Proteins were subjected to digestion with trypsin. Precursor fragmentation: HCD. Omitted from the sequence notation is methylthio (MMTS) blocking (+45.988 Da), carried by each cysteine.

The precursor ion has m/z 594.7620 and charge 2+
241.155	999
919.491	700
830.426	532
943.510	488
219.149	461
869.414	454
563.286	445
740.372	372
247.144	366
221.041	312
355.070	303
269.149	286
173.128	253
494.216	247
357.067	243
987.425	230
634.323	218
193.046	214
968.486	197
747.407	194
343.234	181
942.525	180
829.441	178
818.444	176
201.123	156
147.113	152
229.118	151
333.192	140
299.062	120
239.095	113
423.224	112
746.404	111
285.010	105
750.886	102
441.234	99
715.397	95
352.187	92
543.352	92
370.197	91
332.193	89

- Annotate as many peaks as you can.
  y1 (147.113) | y3 (332.193) | y6 (740.372) | y7 (869.414) | y8 (968.486) | b2 (221.041) | a2 (193.046)

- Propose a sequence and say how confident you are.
  CAVEFNFGQK
Probability correct: 99%
Alternative assignments: none in contention

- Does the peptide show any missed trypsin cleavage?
  None were missed.

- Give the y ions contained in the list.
  y1, y3, y6, y7 and y8.